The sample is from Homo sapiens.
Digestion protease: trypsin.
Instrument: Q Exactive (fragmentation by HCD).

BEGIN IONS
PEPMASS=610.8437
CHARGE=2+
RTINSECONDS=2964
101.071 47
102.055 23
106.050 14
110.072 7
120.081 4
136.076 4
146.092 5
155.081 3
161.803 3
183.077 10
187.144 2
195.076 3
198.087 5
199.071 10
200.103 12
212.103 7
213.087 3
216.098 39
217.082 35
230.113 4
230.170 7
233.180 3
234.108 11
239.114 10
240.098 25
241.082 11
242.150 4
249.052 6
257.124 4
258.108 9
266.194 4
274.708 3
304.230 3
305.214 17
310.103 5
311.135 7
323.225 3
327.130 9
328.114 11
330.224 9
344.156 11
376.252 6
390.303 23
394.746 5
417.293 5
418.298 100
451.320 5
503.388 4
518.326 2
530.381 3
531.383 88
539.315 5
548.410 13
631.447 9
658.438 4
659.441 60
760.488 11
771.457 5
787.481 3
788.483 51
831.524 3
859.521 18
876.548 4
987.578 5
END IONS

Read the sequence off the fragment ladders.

Neutral mass 1219.673 Da (precursor m/z 610.8437, 2+).

The b ladder begins at 1.007 (a proton) and is read from the N-terminus:
b1 418.298: +417.291 = L/I with the terminal +304.21
b2 531.383: +113.085 = L/I
b3 659.441: +128.058 = Q
b4 788.483: +129.042 = E
b5 859.521: +71.038 = A
b6 987.578: +128.057 = Q
Beyond the last b ion, up to the whole peptide (MH+, less water): 215.09 = a gap that may be N + T, or Q + S (this step gives no order)

These steps get as far as (tmtpro)-LLQEAQ<gap 215.09>, leaving the gaps open. L stands for leucine or isoleucine, which have the same mass.

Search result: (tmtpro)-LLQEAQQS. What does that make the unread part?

215.09: QS, 215.091 by calculation
Calculated mass 1219.673 Da; observed 1219.673 Da.

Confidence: almost certain, 99%
Marked peaks: imm. Q 101.07; imm. E 102.06; y1 106.05; internal AQ 200.10; y2-H2O 216.10; y2-NH3 217.08; internal QE-CO 230.11; y2 234.11; internal QE-H2O 240.10; internal LQ 242.15; internal QQ 257.12; internal QE 258.11; tag ion 305.21; y3-H2O 344.16; a1 390.30; b1 418.30; a2 503.39; b2 531.38; a3 631.45; b3 659.44; a4 760.49; b4-NH3 771.46; b4 788.48; a5 831.52; b5 859.52; b6 987.58